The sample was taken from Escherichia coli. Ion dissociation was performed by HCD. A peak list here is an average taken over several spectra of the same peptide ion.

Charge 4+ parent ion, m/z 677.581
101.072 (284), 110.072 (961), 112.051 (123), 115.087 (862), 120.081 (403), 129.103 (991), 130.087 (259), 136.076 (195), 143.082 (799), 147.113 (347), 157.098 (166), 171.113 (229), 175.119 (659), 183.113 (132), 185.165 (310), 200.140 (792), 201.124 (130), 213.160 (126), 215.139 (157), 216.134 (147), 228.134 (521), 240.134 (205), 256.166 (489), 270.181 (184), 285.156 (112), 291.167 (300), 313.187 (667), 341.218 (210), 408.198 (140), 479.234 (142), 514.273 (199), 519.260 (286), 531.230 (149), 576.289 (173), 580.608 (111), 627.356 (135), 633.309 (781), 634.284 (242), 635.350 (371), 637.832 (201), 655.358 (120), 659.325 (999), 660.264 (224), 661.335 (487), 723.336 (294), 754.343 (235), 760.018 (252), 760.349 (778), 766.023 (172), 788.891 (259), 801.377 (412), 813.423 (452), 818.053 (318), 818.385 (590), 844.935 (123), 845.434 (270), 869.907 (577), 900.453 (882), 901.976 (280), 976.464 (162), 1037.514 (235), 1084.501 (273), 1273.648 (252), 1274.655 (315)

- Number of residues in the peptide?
  Peptide length = 25 residues.

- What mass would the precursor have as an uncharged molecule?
  Evaluating 4 × (m/z − 1.00728) gives 2706.295 Da.

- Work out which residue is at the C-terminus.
  R, that is, arginine.

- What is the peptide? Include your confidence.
  [Carbamyl]-VIGVQSENVHGMAASFHSGEITTHR (secure)

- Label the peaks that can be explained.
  [(175.12, "y1"), (514.27, "y4"), (813.42, "y7"), (900.45, "y8"), (1037.51, "y9"), (519.26, "y9^2+"), (801.38, "y15^2+"), (869.91, "y16^2+"), (1084.50, "y20^2+"), (723.34, "y20^3+"), (766.02, "y21^3+"), (818.05, "y23^3+"), (143.08, "b1"), (256.17, "b2"), (313.19, "b3"), (976.46, "b19^2+"), (115.09, "a1"), (129.10, "internal GV-CO"), (157.10, "internal GV"), (171.11, "internal IG"), (200.14, "internal VQ-CO"), (215.14, "internal IT"), (228.13, "internal VQ"), (270.18, "internal IGV"), (285.16, "internal GVQ"), (408.20, "internal NVHG"), (101.07, "immonium Q"), (110.07, "immonium H"), (120.08, "immonium F"), (818.39, "y23^3+ iso1")]

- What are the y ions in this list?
  y1, y4, y7, y8, y9, y15, y16, y20, y21 and y23.

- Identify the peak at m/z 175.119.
  m/z 175.119 is due to y1, that is, the last residue (R), charge 1+.